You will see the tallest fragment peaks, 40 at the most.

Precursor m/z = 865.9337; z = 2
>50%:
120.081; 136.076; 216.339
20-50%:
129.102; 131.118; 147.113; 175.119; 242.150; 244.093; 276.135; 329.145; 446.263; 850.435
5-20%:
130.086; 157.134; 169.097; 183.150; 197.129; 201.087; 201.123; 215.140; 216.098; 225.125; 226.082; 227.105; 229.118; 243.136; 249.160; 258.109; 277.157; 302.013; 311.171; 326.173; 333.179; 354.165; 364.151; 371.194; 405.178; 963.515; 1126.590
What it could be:
1) LQEAYYIFQELADK, 99%
Theoretical neutral mass: 1729.8563 Da | Error: -2.0 ppm | Explained intensity: 65% | Bonds covered: 8 of 13 | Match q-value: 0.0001 | Organism: Mus musculus | Observed mass: 1729.853 Da
Fragment ions: immonium Y 136.076, immonium F 120.081, b2 242.150, y1-18 129.102, y1 147.113, internal FQ 276.135, y7 850.435, y4 446.263, internal QEA 329.145, b2-17 225.125, y3 333.179, internal EAY 364.151, internal QE 258.109, y1-17 130.086, internal EL-28 215.140, internal FQE 405.178, y9 1126.590, internal EA 201.087, internal YI 277.157, b3 371.194, y8 963.515, internal EL 243.136, internal YI-28 249.160, b3-17 354.165

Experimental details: The sample is from Mus musculus. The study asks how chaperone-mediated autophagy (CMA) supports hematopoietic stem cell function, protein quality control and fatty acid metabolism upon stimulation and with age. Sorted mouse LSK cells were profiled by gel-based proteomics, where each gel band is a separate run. Sample conditions: material: LSK cells (Lin- Sca-1+ c-Kit+ hematopoietic stem and progenitor cells); method: GeLC-MS/MS, Q Exactive HF, positive ion mode; fraction: gel band 04. Enzyme used for proteolysis: trypsin.